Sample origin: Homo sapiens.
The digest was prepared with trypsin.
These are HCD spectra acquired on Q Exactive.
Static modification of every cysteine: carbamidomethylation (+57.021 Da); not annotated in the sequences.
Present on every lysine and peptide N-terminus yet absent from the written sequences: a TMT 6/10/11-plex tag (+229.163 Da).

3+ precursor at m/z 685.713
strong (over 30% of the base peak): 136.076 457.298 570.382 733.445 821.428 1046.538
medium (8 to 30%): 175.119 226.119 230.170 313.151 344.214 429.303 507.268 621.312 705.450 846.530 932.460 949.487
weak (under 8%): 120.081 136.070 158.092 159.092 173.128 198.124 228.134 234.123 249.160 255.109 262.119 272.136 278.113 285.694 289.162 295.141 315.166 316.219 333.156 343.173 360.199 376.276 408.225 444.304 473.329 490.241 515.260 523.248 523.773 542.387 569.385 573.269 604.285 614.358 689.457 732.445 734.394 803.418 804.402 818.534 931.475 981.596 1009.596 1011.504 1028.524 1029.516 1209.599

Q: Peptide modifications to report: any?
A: No, there is none to report.

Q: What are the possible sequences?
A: NLLYIYPQSLNFANR (99%)

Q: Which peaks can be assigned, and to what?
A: imm(F) 120.081 | imm(Y) 136.076 | y1-NH3 158.092 | y1 175.119 | int(PQ-CO) 198.124 | int(PQ) 226.119 | int(LN) 228.134 | whole tag 230.170 | int(NF-CO) 234.123 | int(NF) 262.119 | y2-NH3 272.136 | y2 289.162 | int(PQS-H2O) 295.141 | int(PQS) 313.151 | int(SLN) 315.166 | a1 316.219 | int(NFA) 333.156 | y3-NH3 343.173 | b1 344.214 | y3 360.199 | a2 429.303 | b2 457.298 | y4-NH3 490.241 | y4 507.268 | y9-NH3++ 515.260 | y9++ 523.773 | a3 542.387 | b3 570.382 | y5-NH3 604.285 | y5 621.312 | a4 705.450 | b4 733.445 | y6 734.394 | y7-H2O 803.418 | y7-NH3 804.402 | a5 818.534 | y7 821.428 | b5 846.530 | y8-H2O 931.475 | y8-NH3 932.460 | y8 949.487 | a6 981.596 | b6 1009.596 | y9-H2O 1028.524 | y9-NH3 1029.516 | y9 1046.538 | y10 1209.599

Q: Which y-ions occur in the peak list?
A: y1, y2, y3, y4, y5, y6, y7, y8, y9 and y10.

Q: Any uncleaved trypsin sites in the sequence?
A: No missed cleavages.

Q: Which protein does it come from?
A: Dedicator of cytokinesis protein 7 (DOCK7, Q96N67), residues 562 to 576.

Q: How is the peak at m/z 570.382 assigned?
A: At m/z 570.382 the ion is b3, which denotes the first 3 residues (NLL), charge 1+.